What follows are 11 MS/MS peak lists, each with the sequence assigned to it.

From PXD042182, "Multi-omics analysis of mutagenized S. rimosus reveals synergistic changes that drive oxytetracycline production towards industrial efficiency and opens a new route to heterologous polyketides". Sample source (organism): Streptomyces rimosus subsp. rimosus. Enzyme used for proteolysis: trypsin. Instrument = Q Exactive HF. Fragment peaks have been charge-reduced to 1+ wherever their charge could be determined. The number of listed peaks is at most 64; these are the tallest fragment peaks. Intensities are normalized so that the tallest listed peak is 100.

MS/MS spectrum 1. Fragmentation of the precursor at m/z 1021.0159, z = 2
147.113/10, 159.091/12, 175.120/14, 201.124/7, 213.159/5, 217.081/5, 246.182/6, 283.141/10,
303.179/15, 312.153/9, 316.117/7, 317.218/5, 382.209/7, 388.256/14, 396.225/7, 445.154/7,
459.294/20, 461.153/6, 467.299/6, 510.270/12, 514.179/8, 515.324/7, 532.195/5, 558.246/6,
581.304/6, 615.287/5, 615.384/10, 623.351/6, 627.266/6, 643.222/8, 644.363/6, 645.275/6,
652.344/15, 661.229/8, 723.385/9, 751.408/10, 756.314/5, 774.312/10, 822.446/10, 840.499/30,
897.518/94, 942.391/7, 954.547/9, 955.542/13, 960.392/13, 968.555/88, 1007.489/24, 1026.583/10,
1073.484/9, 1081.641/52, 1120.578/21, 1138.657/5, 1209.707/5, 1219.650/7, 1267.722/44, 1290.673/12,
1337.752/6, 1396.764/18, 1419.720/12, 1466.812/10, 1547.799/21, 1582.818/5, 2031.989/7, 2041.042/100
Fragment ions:
- y1 +K, 147.113
- y2 +V, 246.182
- y3 +A, 317.218
- y4 +A, 388.256
- y5 +A, 459.294
- y7 +GV, 615.384
- y9 +PQ, 840.499
- y10 +G, 897.518
- y11 +A, 968.555
- y12 +L, 1081.641
- y13 +W, 1267.722
- y14 +E, 1396.764
- y16 +DA, 1582.818
- b2 +LS, 201.124
- b6, 645.275
- b7 +E, 774.312
- b8 +W, 960.392
- b9 +L, 1073.484
- b3-H2O, 312.153
- b6-H2O, 627.266
- b7-H2O, 756.314
- b8-H2O, 942.391
- prec, 2041.042
- internal SE, 217.081
- internal GPQ, 283.141
- internal EDA, 316.117
- internal PQGV, 382.209
- internal EEDA, 445.154
- internal SEED, 461.153
- immonium W, 159.091
Interpretation: LSEEDAEWLAGPQGVAAAVK, 99%
PTMs: none
Calculated monoisotopic mass: 2040.0164 Da

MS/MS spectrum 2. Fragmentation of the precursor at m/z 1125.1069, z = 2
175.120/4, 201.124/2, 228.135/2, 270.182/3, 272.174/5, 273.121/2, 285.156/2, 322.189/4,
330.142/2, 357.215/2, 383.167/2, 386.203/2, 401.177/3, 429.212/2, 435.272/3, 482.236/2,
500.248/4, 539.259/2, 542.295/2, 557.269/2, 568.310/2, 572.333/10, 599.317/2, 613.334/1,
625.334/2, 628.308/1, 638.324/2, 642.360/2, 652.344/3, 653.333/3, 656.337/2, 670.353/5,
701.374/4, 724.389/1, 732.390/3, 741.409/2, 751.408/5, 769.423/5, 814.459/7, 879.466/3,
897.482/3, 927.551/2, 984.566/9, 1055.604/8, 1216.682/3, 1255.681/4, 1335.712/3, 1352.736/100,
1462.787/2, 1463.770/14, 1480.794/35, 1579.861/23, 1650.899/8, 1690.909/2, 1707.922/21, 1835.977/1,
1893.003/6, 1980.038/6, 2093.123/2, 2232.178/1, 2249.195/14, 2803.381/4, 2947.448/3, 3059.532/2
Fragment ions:
- y1 +R, 175.120
- y2 +F, 322.189
- y3 +I, 435.272
- y4 +H, 572.333
- y5 +E, 701.374
- y6 +L, 814.459
- y7 +I, 927.551
- y8 +G, 984.566
- y9 +A, 1055.604
- y11 +EA, 1255.681
- y12 +P, 1352.736
- y13 +Q, 1480.794
- y14 +V, 1579.861
- y15 +A, 1650.899
- y16 +G, 1707.922
- y17 +Q, 1835.977
- y18 +G, 1893.003
- y19 +S, 1980.038
- y20 +I, 2093.123
- b3 +GVI, 270.182
- b4 +S, 357.215
- b6 +GQ, 542.295
- b7 +G, 599.317
- b8 +A, 670.353
- b9 +V, 769.423
- b10 +Q, 897.482
- y12-NH3, 1335.712
- y13-H2O, 1462.787
- y13-NH3, 1463.770
- y13-NH3++, 732.390
- y16-NH3, 1690.909
- b8-H2O, 652.344
- b8-NH3, 653.333
- b9-H2O, 751.408
- b10-H2O, 879.466
- a8, 642.360
- internal IS, 201.124
- internal VQ, 228.135
- internal SGQ, 273.121
- internal SGQG, 330.142
- internal ISGQ, 386.203
Interpretation: GVISGQGAVQPEAAGILEHIFR, 99%
PTMs: none
Calculated monoisotopic mass: 2248.1964 Da

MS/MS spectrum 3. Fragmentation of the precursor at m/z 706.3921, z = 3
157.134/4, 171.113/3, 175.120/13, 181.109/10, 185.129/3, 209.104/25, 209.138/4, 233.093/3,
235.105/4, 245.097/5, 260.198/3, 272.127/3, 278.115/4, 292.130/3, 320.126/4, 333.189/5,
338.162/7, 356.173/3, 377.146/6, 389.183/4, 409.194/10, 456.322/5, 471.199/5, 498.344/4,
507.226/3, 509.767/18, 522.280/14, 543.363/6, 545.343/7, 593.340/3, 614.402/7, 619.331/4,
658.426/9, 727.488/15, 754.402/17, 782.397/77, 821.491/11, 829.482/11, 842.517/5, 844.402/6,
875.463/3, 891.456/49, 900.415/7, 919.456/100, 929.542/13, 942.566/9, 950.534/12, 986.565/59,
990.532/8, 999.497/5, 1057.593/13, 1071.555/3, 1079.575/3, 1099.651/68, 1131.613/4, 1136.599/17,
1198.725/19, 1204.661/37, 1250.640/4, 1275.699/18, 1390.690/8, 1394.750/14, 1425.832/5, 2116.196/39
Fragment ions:
- y1 +R, 175.120
- y5, 543.363
- y6 +A, 614.402
- y7 +L, 727.488
- y8 +D, 842.517
- y9 +S, 929.542
- y10 +G, 986.565
- y11 +I, 1099.651
- y12 +V, 1198.725
- b3 +RHD, 409.194
- b4 +L, 522.280
- b5 +P, 619.331
- b6 +Y, 782.397
- b7 +H, 919.456
- b8++ +V, 509.767
- b9 +I, 1131.613
- b12 +GSD, 1390.690
- a6, 754.402
- a7, 891.456
- internal LA-CO, 157.134
- internal IG, 171.113
- internal LA, 185.129
Interpretation: RHDLPYHVIGSDLAGVVLR, 99%
PTMs: none
Calculated monoisotopic mass: 2116.1542 Da

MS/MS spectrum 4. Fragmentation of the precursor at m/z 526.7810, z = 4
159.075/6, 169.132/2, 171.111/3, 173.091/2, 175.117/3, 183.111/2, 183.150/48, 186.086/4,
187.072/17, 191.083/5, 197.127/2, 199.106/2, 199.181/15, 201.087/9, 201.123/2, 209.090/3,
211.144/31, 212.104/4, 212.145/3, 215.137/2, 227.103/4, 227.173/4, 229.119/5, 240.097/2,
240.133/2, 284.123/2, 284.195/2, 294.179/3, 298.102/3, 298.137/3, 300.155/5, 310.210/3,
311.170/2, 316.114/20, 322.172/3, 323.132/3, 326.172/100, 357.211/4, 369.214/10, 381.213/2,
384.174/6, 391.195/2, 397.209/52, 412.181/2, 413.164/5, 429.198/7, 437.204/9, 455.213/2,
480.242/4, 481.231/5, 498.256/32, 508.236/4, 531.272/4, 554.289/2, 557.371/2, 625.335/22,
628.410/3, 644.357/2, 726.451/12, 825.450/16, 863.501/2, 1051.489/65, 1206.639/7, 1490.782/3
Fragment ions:
- y1 +R, 175.117
- y6, 726.451
- y7 +H, 863.501
- y9++ +ED, 554.289
- y10 +V, 1206.639
- y13 +GQV, 1490.782
- y11-H2O++, 644.357
- b5-H2O, 412.181
Interpretation: AAGTEAIGQVVEDHPLDLLR, 90%
PTMs: none
Calculated monoisotopic mass: 2103.0960 Da

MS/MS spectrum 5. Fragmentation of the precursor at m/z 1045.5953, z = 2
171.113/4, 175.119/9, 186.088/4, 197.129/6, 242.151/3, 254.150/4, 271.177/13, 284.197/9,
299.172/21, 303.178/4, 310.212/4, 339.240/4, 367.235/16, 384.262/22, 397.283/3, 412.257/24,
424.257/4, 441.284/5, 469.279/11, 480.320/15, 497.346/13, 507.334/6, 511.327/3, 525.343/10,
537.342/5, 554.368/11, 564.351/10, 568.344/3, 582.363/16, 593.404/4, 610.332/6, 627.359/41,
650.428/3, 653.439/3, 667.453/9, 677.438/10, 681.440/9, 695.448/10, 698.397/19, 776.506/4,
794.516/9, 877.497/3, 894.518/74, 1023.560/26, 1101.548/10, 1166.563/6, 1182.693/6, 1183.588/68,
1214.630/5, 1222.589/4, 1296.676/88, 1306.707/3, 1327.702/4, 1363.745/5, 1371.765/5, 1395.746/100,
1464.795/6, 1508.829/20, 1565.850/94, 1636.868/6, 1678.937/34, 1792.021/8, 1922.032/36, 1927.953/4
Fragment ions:
- y1 +R, 175.119
- y2 +Q, 303.178
- y5 +PQV, 627.359
- y6 +A, 698.397
- y8 +PV, 894.518
- y9 +E, 1023.560
- y10 +C[+57.0215], 1183.588
- y11 +L, 1296.676
- y12 +V, 1395.746
- y13 +I, 1508.829
- y14 +G, 1565.850
- y15 +L, 1678.937
- y16 +L, 1792.021
- b3 +GAG, 186.088
- b4 +L, 299.172
- b5 +L, 412.257
- b6 +L, 525.343
- b7 +G, 582.363
- b8 +I, 695.448
- b9 +V, 794.516
- y5-NH3, 610.332
- y8-NH3, 877.497
- y10-NH3, 1166.563
- b6-H2O, 507.334
- b7-H2O, 564.351
- b8-H2O, 677.438
- b9-H2O, 776.506
- a4, 271.177
- a5, 384.262
- a6, 497.346
- a7, 554.368
- a8, 667.453
- internal GL, 171.113
- internal PV, 197.129
- internal AGL, 242.151
- internal GLL, 284.197
- internal GLLL, 397.283
Interpretation: GAGLLLGIVLC[+57.0215]EPVAPQVQR, 99%
PTMs: carbamidomethylation on C11
Calculated monoisotopic mass: 2089.1718 Da

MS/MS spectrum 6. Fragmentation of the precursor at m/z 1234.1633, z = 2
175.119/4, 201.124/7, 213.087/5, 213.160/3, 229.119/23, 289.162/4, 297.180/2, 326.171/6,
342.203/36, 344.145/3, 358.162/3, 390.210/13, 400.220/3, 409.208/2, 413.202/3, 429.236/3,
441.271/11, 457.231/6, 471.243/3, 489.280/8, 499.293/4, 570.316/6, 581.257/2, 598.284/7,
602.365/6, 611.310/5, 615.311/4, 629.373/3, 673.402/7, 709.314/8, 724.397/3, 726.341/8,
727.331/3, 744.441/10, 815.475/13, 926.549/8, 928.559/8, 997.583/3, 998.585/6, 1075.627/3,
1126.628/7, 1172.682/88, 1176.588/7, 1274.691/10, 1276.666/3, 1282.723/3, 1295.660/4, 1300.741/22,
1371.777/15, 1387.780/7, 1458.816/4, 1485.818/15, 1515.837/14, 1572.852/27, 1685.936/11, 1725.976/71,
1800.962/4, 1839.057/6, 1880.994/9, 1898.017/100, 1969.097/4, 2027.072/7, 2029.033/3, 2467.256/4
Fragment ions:
- y1 +R, 175.119
- y3 +GG, 289.162
- y4 +T, 390.210
- y5 +V, 489.280
- y6 +L, 602.365
- y7 +A, 673.402
- y8 +A, 744.441
- y9 +A, 815.475
- y10 +L, 928.559
- y11 +F, 1075.627
- y12 +P, 1172.682
- y13 +Q, 1300.741
- y14 +A, 1371.777
- y15 +N, 1485.818
- y16 +S, 1572.852
- y17 +L, 1685.936
- y18 +D, 1800.962
- y19 +P, 1898.017
- y20 +E, 2027.072
- b2 +DL, 229.119
- b3 +I, 342.203
- b4 +V, 441.271
- b5 +E, 570.316
- b12, 1295.660
- y13-H2O, 1282.723
- y19-NH3, 1880.994
- a2, 201.124
- internal PD, 213.087
- internal IV, 213.160
- internal VEP, 326.171
- internal PDLS, 413.202
- internal PDLSNA, 598.284
Interpretation: DLIVEPDLSNAQPFLAAALVTGGR, 99%
PTMs: none
Calculated monoisotopic mass: 2466.3118 Da

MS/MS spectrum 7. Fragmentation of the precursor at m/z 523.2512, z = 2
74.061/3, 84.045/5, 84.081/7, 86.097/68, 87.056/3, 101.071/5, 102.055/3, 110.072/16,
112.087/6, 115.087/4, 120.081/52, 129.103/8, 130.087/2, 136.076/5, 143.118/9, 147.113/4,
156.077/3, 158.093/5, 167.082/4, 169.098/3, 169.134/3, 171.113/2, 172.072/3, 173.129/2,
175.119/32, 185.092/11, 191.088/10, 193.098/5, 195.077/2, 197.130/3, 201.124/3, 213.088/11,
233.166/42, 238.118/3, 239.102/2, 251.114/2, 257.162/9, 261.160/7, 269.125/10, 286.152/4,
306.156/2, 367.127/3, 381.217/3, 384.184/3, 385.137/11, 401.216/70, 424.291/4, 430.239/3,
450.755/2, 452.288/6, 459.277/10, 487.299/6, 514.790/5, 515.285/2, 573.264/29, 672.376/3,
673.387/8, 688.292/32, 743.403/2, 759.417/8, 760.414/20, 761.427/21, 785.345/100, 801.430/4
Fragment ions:
- y1 +R, 175.119
- y3 +PE, 401.216
- y5 +GD, 573.264
- y6 +D, 688.292
- y7 +P, 785.345
- b2 +FL, 261.160
- y1-NH3, 158.093
- y2-H2O, 286.152
- a2, 233.166
- internal PD-CO, 185.092
- internal PD, 213.088
- internal PDGD, 385.137
- immonium E-H2O, 84.045
- immonium L/I, 86.097
- immonium E, 102.055
- immonium R-NH3, 112.087
- immonium F, 120.081
Interpretation: FLPDGDPER, 98%
PTMs: none
Calculated monoisotopic mass: 1044.4876 Da

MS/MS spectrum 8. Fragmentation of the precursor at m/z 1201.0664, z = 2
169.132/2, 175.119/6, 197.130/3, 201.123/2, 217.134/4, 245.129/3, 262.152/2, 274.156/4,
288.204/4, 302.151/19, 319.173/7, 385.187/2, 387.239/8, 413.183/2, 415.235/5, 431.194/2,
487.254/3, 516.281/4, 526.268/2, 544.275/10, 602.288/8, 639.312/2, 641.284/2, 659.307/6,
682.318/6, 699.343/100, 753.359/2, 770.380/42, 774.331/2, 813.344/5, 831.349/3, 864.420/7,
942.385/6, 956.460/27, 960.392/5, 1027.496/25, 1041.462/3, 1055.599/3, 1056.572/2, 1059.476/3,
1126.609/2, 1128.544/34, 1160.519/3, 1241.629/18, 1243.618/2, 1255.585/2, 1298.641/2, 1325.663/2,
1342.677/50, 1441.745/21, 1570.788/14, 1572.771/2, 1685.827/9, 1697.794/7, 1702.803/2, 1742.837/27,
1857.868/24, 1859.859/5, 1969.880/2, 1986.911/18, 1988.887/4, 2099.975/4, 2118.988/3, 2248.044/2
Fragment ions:
- y1 +R, 175.119
- y2 +S, 262.152
- y3 +G, 319.173
- y6 +GPE, 602.288
- y7 +P, 699.343
- y8 +A, 770.380
- y9 +W, 956.460
- y10 +A, 1027.496
- y11 +T, 1128.544
- y12 +L, 1241.629
- y13 +T, 1342.677
- y14 +V, 1441.745
- y15 +E, 1570.788
- y16 +D, 1685.827
- y17 +G, 1742.837
- y18 +D, 1857.868
- y19 +E, 1986.911
- y20 +L, 2099.975
- b3 +GPF, 302.151
- b4 +L, 415.235
- b5 +E, 544.275
- b6 +D, 659.307
- b8 +GD, 831.349
- b9 +E, 960.392
- b11 +VT, 1160.519
- b16, 1702.803
- y4-NH3, 431.194
- y7-NH3, 682.318
- y8-NH3, 753.359
- y13-NH3, 1325.663
- y19-NH3, 1969.880
- b5-H2O, 526.268
- b8-H2O, 813.344
- b9-H2O, 942.385
- b10-H2O, 1041.462
- b12-H2O, 1255.585
- a3, 274.156
- a4, 387.239
- a5, 516.281
- internal VT, 201.123
- internal PF-CO, 217.134
- internal PF, 245.129
- internal PFLE, 487.254
Interpretation: GPFLEDGDEVTLTAWAPGPEGSR, 99%
PTMs: none
Calculated monoisotopic mass: 2400.1234 Da

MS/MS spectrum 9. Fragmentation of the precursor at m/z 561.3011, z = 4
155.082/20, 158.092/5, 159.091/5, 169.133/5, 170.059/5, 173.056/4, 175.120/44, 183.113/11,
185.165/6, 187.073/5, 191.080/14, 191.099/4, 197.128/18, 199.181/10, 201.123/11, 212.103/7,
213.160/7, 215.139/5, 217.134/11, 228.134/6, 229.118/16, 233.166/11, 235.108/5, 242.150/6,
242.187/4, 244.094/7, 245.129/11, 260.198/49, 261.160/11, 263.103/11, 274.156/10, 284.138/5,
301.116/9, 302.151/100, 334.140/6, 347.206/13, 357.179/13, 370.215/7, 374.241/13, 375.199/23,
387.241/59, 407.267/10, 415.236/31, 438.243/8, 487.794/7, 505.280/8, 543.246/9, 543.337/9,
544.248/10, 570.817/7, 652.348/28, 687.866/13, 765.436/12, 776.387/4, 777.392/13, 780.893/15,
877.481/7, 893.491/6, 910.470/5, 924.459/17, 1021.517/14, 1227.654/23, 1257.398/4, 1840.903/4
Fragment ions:
- y1 +R, 175.120
- y10++, 570.817
- y11 +S, 1227.654
- y12++ +F, 687.866
- y14++ +GE, 780.893
- y1-NH3, 158.092
- a2, 215.139
Interpretation: EIGAVVLGEFSGIEEGQPVRR, 90%
PTMs: none
Calculated monoisotopic mass: 2241.1753 Da

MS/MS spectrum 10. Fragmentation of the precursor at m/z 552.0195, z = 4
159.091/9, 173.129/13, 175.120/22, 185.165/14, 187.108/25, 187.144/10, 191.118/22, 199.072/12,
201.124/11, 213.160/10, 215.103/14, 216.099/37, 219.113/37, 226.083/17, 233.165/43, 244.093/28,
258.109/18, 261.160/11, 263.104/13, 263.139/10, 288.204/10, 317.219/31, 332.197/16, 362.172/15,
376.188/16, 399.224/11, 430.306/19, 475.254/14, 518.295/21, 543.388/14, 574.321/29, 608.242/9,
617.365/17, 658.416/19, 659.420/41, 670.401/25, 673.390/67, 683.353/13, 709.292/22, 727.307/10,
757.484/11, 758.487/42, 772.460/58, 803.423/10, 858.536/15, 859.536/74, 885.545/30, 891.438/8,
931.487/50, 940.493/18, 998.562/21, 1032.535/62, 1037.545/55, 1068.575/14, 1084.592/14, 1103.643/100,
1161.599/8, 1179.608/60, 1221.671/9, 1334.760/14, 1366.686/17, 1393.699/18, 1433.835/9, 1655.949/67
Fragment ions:
- y6, 803.423
- y7 +H, 940.493
- y8 +P, 1037.545
- y12++, 683.353
- b6++, 263.104
- b8 +TT, 727.307
- b7-H2O, 608.242
- b8-H2O, 709.292
- immonium W, 159.091
Interpretation: TGHGDGTTIGAEAPHLDEWIK, 90%
PTMs: none
Calculated monoisotopic mass: 2204.0498 Da

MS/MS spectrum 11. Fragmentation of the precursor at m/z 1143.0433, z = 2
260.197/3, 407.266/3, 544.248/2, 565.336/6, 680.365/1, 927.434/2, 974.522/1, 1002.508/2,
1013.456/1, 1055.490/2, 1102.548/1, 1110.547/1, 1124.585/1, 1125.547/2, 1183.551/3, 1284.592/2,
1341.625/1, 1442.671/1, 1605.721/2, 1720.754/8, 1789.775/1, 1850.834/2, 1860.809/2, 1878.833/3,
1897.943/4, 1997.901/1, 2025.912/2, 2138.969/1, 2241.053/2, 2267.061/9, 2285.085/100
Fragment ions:
- y2 +LK, 260.197
- y3 +F, 407.266
- y5 +SA, 565.336
- y6 +D, 680.365
- y10, 1102.548
- y17, 1897.943
- b5, 544.248
- b9, 927.434
- b10 +Q, 1055.490
- b11 +Q, 1183.551
- b12 +T, 1284.592
- b13 +G, 1341.625
- b14 +T, 1442.671
- b15 +Y, 1605.721
- b16 +D, 1720.754
- b18 +SA, 1878.833
- b19 +F, 2025.912
- b19++, 1013.456
- b20 +L, 2138.969
- b17-H2O, 1789.775
- b18-H2O, 1860.809
- a18, 1850.834
- a19, 1997.901
- prec, 2285.085
Interpretation: SANDRPTGQQQTGTYDSAFLK, 99%
PTMs: none
Calculated monoisotopic mass: 2284.0720 Da